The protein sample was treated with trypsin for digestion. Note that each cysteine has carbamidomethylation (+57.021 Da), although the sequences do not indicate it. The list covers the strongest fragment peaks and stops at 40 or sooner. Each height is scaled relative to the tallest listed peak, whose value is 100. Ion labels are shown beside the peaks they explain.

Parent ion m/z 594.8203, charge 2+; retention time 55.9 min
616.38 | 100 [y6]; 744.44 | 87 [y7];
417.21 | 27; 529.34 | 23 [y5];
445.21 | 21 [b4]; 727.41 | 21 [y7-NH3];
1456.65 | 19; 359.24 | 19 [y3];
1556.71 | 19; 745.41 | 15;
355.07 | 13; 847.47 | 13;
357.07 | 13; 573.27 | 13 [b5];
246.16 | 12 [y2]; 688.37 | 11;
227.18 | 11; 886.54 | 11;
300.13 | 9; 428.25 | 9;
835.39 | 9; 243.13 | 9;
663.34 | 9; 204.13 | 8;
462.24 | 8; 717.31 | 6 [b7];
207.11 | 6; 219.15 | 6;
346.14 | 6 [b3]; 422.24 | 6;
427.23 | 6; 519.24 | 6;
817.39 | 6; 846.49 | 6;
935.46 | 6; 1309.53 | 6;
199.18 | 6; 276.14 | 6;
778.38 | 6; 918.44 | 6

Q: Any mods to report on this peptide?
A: Yes: cyclisation to pyroglutamate on the N-terminus.

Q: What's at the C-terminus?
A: R = arginine.

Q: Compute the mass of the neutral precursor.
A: That works out to 1187.626 Da: (m/z − 1.00728) × 2.

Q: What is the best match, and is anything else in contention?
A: [Gln->pyro-Glu]-QSFVQSGLLAR
Certainty: high

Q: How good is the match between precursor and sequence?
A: The error is -3.2 ppm relative to the theoretical m/z of 594.8222.